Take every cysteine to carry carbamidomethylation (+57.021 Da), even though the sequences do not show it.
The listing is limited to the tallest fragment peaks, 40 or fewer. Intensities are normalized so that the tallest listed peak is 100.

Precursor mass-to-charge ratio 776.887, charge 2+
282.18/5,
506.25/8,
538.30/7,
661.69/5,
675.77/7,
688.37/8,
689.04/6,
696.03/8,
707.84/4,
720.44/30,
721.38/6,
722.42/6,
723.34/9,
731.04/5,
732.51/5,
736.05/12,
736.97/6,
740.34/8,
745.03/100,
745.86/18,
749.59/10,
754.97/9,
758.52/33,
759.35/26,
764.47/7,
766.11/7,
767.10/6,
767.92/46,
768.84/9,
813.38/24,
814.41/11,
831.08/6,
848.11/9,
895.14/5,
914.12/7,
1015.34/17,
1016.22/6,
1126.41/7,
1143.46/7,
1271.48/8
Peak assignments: 813.38 y7, 1015.34 y9 +TT, 1143.46 y10 +Q, 1271.48 y12 +GA, 720.44 y14^2 +PA, 282.18 b3 +LPA, 538.30 b6 +GAQ, 740.34 b8 +TT, 1126.41 y10-NH3, 722.42 b8-H2O, 723.34 b8-NH3, 767.92 prec-H2O^2, 814.41 y7+i, 1016.22 y9+i
ID: LPAGAQTTPM[Oxidation]TYTGK
Certainty: fairly high, 90%
Modifications: oxidation on M10 | Theoretical neutral mass: 1551.7603 Da | Intensity explained: 37% | Bonds covered: 5 of 14 | Measured neutral mass: 1551.759 Da | Order not shown by the fragments: P2-A3, G4-A5, P9-K15

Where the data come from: The proteins were cleaved with trypsin. Instrument and fragmentation method: LTQ Orbitrap Velos, CID. Fragment masses are of low resolution, good to about 0.5 m/z.